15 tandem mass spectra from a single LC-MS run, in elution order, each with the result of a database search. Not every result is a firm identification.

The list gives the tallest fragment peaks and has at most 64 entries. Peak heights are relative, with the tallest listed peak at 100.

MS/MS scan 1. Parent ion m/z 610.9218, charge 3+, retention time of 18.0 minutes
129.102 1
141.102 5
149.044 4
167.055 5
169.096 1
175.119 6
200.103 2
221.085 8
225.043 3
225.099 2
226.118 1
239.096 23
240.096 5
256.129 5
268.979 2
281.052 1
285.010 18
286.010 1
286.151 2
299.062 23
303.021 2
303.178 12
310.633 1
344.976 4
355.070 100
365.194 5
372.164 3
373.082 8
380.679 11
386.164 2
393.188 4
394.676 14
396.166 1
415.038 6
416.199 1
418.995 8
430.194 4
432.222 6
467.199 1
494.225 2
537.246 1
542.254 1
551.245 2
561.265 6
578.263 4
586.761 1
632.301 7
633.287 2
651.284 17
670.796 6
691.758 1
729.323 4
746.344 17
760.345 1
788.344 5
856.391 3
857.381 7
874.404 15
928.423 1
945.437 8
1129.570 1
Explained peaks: 169.096 -> b2-H3PO4; 175.119 -> y1; 256.129 -> b3-H3PO4; 286.151 -> y2-NH3; 303.178 -> y2; 393.188 -> b4-H3PO4; 394.676 -> b8-H3PO4++; 396.166 -> internal HGSN; 430.194 -> b9-H3PO4++; 432.222 -> y3; 494.225 -> b10-H3PO4++; 537.246 -> b6-H3PO4; 551.245 -> b11-H3PO4++; 561.265 -> y4; 578.263 -> precursor-H3PO4+++; 586.761 -> b12-H3PO4++; 632.301 -> y5; 633.287 -> y11-H2O++; 651.284 -> b7-H3PO4; 670.796 -> y12++; 691.758 -> b13-NH3++; 729.323 -> y6-NH3; 746.344 -> y6; 788.344 -> b8-H3PO4; 856.391 -> y7-H2O; 857.381 -> y7-NH3; 874.404 -> y7; 928.423 -> y8-NH3; 945.437 -> y8
Matches:
1. S[Phospho]VSHGSNHAQNAEEQR (toss-up)
2. SVS[Phospho]HGSNHAQNAEEQR (long shot)
3. SVSHGS[Phospho]NHAQNAEEQR (long shot)
The fragments leave the site open.

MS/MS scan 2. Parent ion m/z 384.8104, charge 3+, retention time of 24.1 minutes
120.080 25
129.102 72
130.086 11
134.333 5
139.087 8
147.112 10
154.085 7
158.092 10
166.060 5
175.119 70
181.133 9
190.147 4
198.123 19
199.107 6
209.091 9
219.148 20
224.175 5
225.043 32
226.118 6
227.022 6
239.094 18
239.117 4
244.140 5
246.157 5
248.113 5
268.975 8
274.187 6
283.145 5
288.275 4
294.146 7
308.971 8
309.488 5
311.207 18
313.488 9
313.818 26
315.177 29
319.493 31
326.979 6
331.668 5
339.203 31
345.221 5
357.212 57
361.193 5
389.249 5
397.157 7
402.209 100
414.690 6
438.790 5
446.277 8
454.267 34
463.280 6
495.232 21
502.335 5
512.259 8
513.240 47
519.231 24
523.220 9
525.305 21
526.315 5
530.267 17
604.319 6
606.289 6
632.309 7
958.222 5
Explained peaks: none
Matches: unassigned

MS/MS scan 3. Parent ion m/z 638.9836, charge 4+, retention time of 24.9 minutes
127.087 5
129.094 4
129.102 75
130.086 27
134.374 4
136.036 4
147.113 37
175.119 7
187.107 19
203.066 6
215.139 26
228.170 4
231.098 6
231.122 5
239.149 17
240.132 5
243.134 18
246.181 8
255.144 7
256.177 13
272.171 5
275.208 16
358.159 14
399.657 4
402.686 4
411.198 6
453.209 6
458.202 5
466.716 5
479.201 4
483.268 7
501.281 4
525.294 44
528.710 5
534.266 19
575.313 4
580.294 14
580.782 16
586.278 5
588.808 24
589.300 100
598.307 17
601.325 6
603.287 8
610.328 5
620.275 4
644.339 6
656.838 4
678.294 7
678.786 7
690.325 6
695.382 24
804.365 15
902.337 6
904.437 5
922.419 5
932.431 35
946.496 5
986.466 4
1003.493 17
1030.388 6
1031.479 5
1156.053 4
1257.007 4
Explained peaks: none
Matches: unidentified

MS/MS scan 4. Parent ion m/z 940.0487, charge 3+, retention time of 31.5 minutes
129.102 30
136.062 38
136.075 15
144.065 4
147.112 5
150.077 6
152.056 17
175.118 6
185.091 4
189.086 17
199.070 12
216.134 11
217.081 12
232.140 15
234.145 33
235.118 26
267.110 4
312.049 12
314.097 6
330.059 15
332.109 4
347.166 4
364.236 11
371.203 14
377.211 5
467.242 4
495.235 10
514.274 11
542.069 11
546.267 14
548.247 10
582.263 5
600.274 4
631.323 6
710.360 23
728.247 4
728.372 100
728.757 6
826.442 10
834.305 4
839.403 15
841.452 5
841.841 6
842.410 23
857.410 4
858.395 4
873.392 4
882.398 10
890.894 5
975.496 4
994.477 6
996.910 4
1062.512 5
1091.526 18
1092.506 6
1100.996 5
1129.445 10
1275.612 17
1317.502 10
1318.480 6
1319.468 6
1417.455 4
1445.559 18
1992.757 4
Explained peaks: 129.102 -> y1-H2O; 136.075 -> imm(Y); 147.112 -> y1; 185.091 -> internal PS; 189.086 -> a2; 199.070 -> b2-H2O; 216.134 -> y2-H2O; 217.081 -> b2; 234.145 -> y2; 235.118 -> internal PH; 267.110 -> internal HE; 314.097 -> b3-H2O; 332.109 -> b3; 371.203 -> y3; 495.235 -> internal PPYH; 546.267 -> y9++; 548.247 -> internal PSPHE; 582.263 -> internal PPYHS; 631.323 -> y5; 710.360 -> y6-H2O; 728.372 -> y6; 839.403 -> y7-H2O; 857.410 -> y7; 994.477 -> y8; 996.910 -> b19-H3PO4++; 1091.526 -> y9; 1100.996 -> y20-H3PO4++; 1129.445 -> b11-H3PO4; 1275.612 -> y11; 1317.502 -> b13-H3PO4; 1445.559 -> b14-H3PO4
Matches:
1. DTDSTGS[Phospho]PDRDGMQPSPHEPPYHSK (very likely)
PTMs: phosphorylation on S7; Precursor mass error: -3.4 ppm; Order taken from the database: D1-T2, S4-Q14, P15-S16, P21-Y22

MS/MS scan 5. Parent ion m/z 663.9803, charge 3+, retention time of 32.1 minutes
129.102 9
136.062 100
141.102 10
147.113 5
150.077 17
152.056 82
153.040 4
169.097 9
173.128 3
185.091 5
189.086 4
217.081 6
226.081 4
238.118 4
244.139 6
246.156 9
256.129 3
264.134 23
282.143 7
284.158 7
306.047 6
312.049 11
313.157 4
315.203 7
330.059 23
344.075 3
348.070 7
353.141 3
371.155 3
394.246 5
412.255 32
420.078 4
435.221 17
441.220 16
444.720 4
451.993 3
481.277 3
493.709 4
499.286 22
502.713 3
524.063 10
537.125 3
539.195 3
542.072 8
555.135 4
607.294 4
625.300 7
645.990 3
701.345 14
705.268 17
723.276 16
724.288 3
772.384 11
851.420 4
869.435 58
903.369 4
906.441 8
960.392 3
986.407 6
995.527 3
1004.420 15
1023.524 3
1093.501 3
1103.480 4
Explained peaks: 129.102 -> y1-H2O; 147.113 -> y1; 238.118 -> internal PAS-H2O; 244.139 -> b2; 256.129 -> internal PAS; 264.134 -> internal PSP-H2O; 282.143 -> internal PSP; 313.157 -> b3-H3PO4; 315.203 -> y3; 353.141 -> b6-H2O++; 371.155 -> internal PASD; 394.246 -> y4-H2O; 412.255 -> y4; 435.221 -> y9++; 441.220 -> b4-H3PO4; 481.277 -> y5-H2O; 499.286 -> y5; 502.713 -> b9-H2O++; 539.195 -> b4; 625.300 -> b6-H3PO4; 701.345 -> y7; 705.268 -> b6-H2O; 723.276 -> b6; 772.384 -> y8; 851.420 -> y9-H2O; 869.435 -> y9; 903.369 -> b8-H2O; 1004.420 -> b9-H2O; 1023.524 -> b10-H3PO4; 1103.480 -> b10-H2O
Matches:
1. RSS[Phospho]QPSPTTVPASDSPPAK (very likely)
2. RS[Phospho]SQPSPTTVPASDSPPAK (long shot)
The fragments leave the site open.
PTMs: phosphorylation on S3; Precursor mass error: -0.7 ppm; Order taken from the database: R1-S2, S3-Q4, P5-S6, P7-V10, S13-D14, P17-A18

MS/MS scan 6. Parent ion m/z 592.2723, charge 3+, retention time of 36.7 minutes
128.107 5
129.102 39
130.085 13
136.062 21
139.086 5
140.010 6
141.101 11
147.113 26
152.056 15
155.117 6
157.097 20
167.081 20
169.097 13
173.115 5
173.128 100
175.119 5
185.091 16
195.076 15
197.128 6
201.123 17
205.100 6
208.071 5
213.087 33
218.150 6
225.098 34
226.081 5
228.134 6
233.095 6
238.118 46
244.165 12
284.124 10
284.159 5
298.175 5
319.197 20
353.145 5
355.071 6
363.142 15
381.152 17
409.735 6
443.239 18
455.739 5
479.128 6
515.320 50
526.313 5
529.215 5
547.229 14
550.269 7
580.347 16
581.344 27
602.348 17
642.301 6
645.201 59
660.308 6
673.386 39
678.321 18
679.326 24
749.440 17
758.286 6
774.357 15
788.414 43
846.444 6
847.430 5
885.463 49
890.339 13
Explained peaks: 129.102 -> y1-H2O; 130.085 -> y1-NH3; 147.113 -> y1; 157.097 -> internal PS-CO; 167.081 -> internal PS-H2O; 185.091 -> internal PS; 197.128 -> internal PV; 201.123 -> y2-NH3; 213.087 -> internal PD; 218.150 -> y2; 225.098 -> b2; 228.134 -> internal LN; 284.124 -> internal PDA; 284.159 -> internal SPV; 298.175 -> internal PSL; 319.197 -> y3; 381.152 -> b4-H3PO4; 443.239 -> y9++; 479.128 -> b4; 515.320 -> y5; 602.348 -> y6; 645.201 -> b6-H2O; 673.386 -> y7; 678.321 -> b7-H3PO4; 758.286 -> b7-H2O; 788.414 -> y8; 885.463 -> y9; 890.339 -> b8
Matches:
1. SHSS[Phospho]PSLNPDASPVTAK (likely)
2. SHS[Phospho]SPSLNPDASPVTAK (long shot)
The fragments leave the site open.

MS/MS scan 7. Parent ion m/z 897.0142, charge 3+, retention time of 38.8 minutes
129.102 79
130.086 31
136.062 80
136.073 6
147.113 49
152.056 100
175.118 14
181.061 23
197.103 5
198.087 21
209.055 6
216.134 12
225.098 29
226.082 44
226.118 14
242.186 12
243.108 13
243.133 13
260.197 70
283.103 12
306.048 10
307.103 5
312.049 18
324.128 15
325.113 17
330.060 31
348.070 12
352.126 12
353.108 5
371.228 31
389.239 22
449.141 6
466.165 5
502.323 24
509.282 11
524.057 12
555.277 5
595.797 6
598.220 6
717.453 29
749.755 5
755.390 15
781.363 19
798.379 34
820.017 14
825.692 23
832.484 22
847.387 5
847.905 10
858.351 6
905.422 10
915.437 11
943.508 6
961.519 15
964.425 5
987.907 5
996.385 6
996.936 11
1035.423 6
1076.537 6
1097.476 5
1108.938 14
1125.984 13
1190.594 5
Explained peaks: 129.102 -> y1-H2O; 130.086 -> y1-NH3; 147.113 -> y1; 225.098 -> b2-H2O; 226.082 -> b2-NH3; 242.186 -> y2-H2O; 243.108 -> b2; 260.197 -> y2; 283.103 -> b3-NH3; 371.228 -> y3-H2O; 389.239 -> y3; 502.323 -> y4; 595.797 -> y10++; 598.220 -> b6-H3PO4; 717.453 -> y6; 832.484 -> y7; 943.508 -> y8-H2O; 961.519 -> y8; 1076.537 -> y9; 1190.594 -> y10
Matches:
1. QNGS[Phospho]NDS[Phospho]DRYSDNDEDSKIELK (long shot)
2. QNGSNDS[Phospho]DRYS[Phospho]DNDEDSKIELK (long shot)
3. QNGS[Phospho]NDSDRYS[Phospho]DNDEDSKIELK (long shot)
4. QNGS[Phospho]NDSDRY[Phospho]SDNDEDSKIELK (long shot)
The fragments leave the site open.

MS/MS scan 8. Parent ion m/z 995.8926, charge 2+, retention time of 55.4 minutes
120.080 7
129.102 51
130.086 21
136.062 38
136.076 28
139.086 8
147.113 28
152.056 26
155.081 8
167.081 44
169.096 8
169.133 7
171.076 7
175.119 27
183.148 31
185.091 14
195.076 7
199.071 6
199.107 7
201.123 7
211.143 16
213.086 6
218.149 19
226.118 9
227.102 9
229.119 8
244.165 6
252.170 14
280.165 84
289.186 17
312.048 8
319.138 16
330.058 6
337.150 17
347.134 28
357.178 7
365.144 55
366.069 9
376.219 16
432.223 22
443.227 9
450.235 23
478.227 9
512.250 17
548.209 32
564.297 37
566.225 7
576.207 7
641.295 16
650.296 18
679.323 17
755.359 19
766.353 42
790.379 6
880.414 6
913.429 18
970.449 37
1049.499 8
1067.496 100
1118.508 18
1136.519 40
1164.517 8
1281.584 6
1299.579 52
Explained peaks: 120.080 -> imm(F); 129.102 -> y1-H2O; 130.086 -> y1-NH3; 136.076 -> imm(Y); 147.113 -> y1; 155.081 -> internal PG; 183.148 -> internal PL-CO; 199.071 -> b2-H2O; 201.123 -> y2-NH3; 211.143 -> internal PL; 218.149 -> y2; 289.186 -> y3; 366.069 -> b3-H2O; 376.219 -> y4; 564.297 -> y6; 576.207 -> b5-H2O; 650.296 -> y13-H3PO4++; 679.323 -> y7; 755.359 -> y15-H3PO4++; 766.353 -> y8; 913.429 -> y9; 970.449 -> y10; 1067.496 -> y11; 1136.519 -> y12-H3PO4; 1299.579 -> y13-H3PO4
Matches:
1. ESS[Phospho]PLYS[Phospho]PGFSDSTSAAK (likely)
2. ES[Phospho]SPLYS[Phospho]PGFSDSTSAAK (long shot)
The fragments leave the site open.

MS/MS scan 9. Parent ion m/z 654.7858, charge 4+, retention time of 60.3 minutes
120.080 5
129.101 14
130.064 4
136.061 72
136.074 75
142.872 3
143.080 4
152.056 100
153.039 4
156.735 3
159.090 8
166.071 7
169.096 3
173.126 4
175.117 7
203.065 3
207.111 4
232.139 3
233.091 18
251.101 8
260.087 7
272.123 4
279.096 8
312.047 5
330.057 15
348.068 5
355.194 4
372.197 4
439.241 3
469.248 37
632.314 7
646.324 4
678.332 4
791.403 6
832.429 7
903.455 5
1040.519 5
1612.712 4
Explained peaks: none
Matches: unassigned

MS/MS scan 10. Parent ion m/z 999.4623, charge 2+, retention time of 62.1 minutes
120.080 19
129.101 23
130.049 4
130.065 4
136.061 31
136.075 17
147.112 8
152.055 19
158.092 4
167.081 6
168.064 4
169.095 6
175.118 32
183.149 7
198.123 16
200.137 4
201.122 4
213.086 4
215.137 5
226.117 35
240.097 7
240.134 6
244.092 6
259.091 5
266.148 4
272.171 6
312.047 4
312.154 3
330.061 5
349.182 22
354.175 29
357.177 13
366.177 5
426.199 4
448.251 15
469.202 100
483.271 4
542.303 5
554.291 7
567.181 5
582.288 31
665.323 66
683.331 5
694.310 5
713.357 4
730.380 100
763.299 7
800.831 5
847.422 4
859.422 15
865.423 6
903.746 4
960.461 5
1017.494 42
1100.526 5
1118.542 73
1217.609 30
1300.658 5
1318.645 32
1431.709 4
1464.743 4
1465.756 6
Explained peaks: none
Matches: no confident match

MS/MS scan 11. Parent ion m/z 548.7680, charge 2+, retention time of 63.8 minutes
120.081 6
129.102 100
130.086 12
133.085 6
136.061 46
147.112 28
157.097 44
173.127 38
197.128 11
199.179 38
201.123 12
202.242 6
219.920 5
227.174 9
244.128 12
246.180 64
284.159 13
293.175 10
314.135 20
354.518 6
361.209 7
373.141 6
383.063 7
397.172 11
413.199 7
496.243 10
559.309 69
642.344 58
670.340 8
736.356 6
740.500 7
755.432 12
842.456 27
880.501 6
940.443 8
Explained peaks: 129.102 -> a2; 130.086 -> y1-NH3; 147.112 -> y1; 157.097 -> b2; 246.180 -> y2; 361.209 -> y3; 842.456 -> y8-H3PO4; 940.443 -> y8
Matches:
1. GVALS[Phospho]LDDVK (likely)

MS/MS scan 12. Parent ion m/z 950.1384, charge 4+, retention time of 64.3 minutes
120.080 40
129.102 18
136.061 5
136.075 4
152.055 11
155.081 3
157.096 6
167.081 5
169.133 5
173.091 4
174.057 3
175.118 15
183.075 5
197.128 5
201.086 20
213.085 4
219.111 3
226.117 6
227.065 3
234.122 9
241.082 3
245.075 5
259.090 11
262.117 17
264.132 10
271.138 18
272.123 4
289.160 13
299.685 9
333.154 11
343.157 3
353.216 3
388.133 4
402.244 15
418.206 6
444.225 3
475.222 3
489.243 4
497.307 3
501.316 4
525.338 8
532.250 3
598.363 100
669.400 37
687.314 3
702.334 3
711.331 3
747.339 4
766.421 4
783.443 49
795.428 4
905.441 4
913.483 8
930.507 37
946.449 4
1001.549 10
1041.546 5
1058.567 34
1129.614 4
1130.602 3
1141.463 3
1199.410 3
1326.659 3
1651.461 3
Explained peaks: none
Matches: unknown

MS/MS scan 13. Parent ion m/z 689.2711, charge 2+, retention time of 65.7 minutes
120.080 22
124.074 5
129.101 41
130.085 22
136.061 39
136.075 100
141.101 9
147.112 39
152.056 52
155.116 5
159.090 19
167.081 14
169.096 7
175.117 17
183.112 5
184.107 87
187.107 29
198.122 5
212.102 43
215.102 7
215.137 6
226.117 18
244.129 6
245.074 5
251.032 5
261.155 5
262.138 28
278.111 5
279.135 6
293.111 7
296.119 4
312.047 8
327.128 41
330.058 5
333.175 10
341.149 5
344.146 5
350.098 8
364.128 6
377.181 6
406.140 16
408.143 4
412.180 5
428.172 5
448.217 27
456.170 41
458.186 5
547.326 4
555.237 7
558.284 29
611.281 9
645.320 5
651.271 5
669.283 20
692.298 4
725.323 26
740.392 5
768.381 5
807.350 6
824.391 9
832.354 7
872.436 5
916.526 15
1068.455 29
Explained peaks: none
Matches: not identified

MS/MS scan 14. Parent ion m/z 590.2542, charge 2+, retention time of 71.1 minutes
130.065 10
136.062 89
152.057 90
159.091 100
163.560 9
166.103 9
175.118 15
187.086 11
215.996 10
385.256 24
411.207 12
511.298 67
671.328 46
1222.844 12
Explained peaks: 159.091 -> imm(W); 175.118 -> y1; 385.256 -> y3; 411.207 -> b3; 511.298 -> y5-H3PO4; 671.328 -> y6-H3PO4
Matches:
1. [Gln->pyro-Glu]-QIWC[Carbamidomethyl]GS[Phospho]PIR (very likely)
PTMs: cyclisation to pyroglutamate on the N-terminus, carbamidomethylation on C4 and phosphorylation on S6; Precursor mass error: -0.5 ppm; Order taken from the database: Q1-W3, C4-S6, P7-I8

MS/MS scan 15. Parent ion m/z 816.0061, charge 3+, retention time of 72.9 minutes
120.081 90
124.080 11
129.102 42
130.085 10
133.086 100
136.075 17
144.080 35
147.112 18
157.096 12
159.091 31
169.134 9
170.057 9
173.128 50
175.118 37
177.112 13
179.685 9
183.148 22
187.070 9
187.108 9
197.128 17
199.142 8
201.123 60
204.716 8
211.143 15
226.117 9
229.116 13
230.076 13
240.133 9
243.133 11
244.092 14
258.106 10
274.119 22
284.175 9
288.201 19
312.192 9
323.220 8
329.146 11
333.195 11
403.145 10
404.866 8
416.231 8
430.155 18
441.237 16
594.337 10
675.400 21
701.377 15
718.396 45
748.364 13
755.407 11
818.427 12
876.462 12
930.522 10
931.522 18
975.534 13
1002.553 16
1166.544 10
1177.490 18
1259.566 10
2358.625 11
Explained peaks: none
Matches: unidentified

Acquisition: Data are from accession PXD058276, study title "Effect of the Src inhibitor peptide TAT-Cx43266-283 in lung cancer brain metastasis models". Origin (species): Mus musculus. Lysis in 8 M urea/HEPES with phosphatase inhibitors, reduction with DTT, alkylation with iodoacetamide, immobilized trypsin digestion, AssayMAP Bravo desalting and TiO2 phosphopeptide enrichment; LC-MS/MS on a Q Exactive. Recorded for this sample: extract: phosphopeptides (titanium dioxide enrichment). Digestion of the proteins employed trypsin. MS used: Q Exactive.